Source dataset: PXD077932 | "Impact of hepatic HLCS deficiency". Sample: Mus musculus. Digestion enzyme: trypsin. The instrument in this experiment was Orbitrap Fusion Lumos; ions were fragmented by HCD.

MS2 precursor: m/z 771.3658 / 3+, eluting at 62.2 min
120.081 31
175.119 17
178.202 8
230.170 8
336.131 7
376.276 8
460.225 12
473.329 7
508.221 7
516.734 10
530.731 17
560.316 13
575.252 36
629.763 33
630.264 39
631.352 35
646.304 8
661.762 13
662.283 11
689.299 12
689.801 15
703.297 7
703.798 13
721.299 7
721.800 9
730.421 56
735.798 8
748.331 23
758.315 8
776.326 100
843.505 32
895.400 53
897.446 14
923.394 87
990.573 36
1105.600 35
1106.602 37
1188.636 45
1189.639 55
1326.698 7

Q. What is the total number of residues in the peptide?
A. 18 amino acid residues.

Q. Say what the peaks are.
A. 175.12: y1 +R, 560.32: y5, 631.35: y6 +A, 730.42: y7 +V, 843.51: y8 +I, 990.57: y9 +F, 1105.60: y10 +D, 460.23: b2 +[+229.1629]-DD, 575.25: b3 +D, 662.28: b4 +S, 776.33: b5 +N, 923.39: b6 +F, 530.73: b7 2+ +H, 661.76: b9 2+ +M[+15.9949]D, 1188.64: y11-CH4SO, 758.32: b5-H2O, 748.33: a5, 895.40: a6, 120.08: imm. F, 230.17: intact tag, 1106.60: y10 isotope, 1189.64: y11-CH4SO isotope

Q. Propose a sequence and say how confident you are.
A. [+229.1629]-DDDSNFHM[+15.9949]DFIVAASNLR - 0.99

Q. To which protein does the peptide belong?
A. Ubiquitin-like modifier-activating enzyme 1 Y (Uba1y, P31254), residues 852 to 869; the same sequence is also encoded elsewhere (other genes: 1).

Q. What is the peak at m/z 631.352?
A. mz=631.352; ion=y6; description=the last 6 residues (AASNLR), charge 1+

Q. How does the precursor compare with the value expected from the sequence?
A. By calculation the m/z is 771.3653, which means an error of +0.6 ppm.